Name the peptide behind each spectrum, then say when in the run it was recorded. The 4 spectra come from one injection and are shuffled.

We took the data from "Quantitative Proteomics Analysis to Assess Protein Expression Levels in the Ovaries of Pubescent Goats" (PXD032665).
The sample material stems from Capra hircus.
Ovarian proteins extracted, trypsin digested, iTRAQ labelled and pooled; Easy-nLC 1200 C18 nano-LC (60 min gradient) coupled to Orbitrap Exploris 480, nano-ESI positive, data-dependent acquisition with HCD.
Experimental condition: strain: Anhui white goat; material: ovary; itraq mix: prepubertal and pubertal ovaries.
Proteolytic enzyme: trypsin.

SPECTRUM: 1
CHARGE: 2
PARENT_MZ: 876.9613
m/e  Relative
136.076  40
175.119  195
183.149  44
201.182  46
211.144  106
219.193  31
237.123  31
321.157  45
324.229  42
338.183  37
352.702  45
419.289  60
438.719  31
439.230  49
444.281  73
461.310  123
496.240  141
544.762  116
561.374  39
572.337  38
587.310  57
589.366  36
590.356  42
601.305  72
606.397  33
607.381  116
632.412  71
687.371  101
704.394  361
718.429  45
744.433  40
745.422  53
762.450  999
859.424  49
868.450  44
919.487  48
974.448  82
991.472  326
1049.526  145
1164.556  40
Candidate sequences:
* [+304.2054]-RQN[+0.9840]GDDPLLTYR - 0.99
What each peak is:
762.450  y6
704.394  b3
991.472  b6
175.119  y1
1049.526  y9
496.240  b6²⁺
461.310  b1
544.762  b7²⁺
211.144  PL internal
687.371  b3-NH3
974.448  b6-NH3
601.305  b8²⁺
745.422  y6-NH3
859.424  b5-NH3
439.230  y3
321.157  y2-NH3
183.149  PL-CO internal
868.450  precursor-NH3²⁺
324.229  PLL internal
744.433  y6-H2O
1164.556  y10
136.076  immonium Y
561.374  a2
572.337  b2-NH3
338.183  y2
589.366  b2
tR = 33.5 min

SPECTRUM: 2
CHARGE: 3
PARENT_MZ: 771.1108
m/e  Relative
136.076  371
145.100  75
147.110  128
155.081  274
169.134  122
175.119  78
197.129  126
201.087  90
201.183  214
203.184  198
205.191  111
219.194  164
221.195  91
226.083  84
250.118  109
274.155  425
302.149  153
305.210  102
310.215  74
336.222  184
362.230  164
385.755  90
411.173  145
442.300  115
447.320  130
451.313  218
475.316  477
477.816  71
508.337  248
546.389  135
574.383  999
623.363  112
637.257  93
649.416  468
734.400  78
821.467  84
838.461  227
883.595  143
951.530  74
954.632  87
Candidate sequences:
* [+304.2054]-GLVPVLAENYLSQDGK[+304.2054] - 0.99
What each peak is:
574.383  b3
475.316  b2
136.076  immonium Y
508.337  y2
838.461  y5
451.313  y1
362.230  b1
883.595  b6
546.389  a3
447.320  a2
197.129  VP internal
169.134  VP-CO internal
623.363  y3
305.210  tag ion
201.087  AE internal
954.632  b7
734.400  y4-NH3
951.530  y6
tR = 53.9 min

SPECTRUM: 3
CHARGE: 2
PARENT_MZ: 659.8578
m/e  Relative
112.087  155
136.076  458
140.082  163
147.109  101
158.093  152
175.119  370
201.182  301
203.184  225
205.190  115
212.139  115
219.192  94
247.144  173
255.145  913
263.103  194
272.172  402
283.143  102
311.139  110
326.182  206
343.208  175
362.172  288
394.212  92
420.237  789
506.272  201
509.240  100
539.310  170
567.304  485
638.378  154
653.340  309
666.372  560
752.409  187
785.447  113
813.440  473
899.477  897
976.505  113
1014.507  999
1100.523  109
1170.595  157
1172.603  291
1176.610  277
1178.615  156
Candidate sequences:
* [+304.2054]-DFVFYAPR - 0.99
What each peak is:
255.145  y2-NH3
899.477  y7
420.237  b1
666.372  b3
567.304  b2
813.440  b4
136.076  immonium Y
272.172  y2
175.119  y1
653.340  y5
326.182  y3-NH3
506.272  y4
752.409  y6
343.208  y3
247.144  FV internal
539.310  a2
112.087  immonium R-NH3
638.378  a3
158.093  y1-NH3
785.447  a4
976.505  b5
311.139  FY internal
283.143  FY-CO internal
394.212  FVF internal
tR = 45.0 min

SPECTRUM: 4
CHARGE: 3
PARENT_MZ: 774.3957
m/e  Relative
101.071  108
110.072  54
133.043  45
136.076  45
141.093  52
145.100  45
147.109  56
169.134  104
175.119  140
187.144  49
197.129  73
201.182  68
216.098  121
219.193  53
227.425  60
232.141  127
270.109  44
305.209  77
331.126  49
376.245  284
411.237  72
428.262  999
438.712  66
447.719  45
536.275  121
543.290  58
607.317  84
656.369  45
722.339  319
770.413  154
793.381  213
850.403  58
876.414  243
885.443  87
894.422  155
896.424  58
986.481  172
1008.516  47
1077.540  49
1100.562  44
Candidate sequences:
* [+304.2054]-AC[+57.0215]ADATLSQITN[+0.9840]NIDPVGR - 0.95
What each peak is:
428.262  y4
722.339  b4
376.245  b1
876.414  b6-H2O
793.381  b5
986.481  y9
894.422  b6
770.413  y7
175.119  y1
232.141  y2
216.098  SQ internal
536.275  b2
101.071  immonium Q
169.134  PV-CO internal
885.443  y8
607.317  b3
305.209  tag ion
197.129  PV internal
411.237  y4-NH3
543.290  y5
331.126  TN[+0.9840]N internal
133.043  immonium C(cam)
656.369  y6
tR = 43.8 min